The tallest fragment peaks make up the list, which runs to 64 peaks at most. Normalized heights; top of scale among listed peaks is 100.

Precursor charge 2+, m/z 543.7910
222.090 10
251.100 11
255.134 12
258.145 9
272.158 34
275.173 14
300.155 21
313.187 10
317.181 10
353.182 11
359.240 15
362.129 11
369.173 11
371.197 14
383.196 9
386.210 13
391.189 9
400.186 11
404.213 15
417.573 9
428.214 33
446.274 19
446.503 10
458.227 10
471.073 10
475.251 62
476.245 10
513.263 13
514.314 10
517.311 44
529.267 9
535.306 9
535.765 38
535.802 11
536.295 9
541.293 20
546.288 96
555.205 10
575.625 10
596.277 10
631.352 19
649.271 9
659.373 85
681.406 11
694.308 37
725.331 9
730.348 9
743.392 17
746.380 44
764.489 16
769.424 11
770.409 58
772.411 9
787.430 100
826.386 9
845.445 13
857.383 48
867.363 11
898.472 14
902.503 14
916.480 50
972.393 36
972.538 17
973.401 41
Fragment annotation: 275.17 y2 +QK; 404.21 y3 +E; 475.25 y4 +A; 546.29 y5 +A; 659.37 y6 +I; 787.43 y7 +Q; 916.48 y8 +E; 300.16 b2 +(cam)-LE; 428.21 b3 +Q; 541.29 b4 +I; 258.15 y2-NH3; 458.23 y4-NH3; 769.42 y7-H2O; 770.41 y7-NH3; 272.16 a2; 313.19 internal QIA; 400.19 internal AAEQ
Sequences that fit:
- (cam)-LEQIAAEQK (prob. 0.85)
- something else (prob. 0.15)
Modified residues: carbamidomethylation on the N-terminus
Formula: C46H79N13O17
Theoretical neutral mass: 1085.5717 Da
Mass error: -3.9 ppm
Explained intensity: 46%
Protein's organism: Homo sapiens
Observed mass: 1085.567 Da
Residues whose order the peaks leave open: Q8-K9

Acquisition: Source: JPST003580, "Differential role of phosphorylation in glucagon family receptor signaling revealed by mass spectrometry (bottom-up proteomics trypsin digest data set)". The sample material stems from Homo sapiens. Conditions of this sample: strain: FreeStyle 293-F; material: cells; treatment: biotinylated GCGR antagonist; dose: 1 µM; time: 10 min. The proteins were cleaved with trypsin.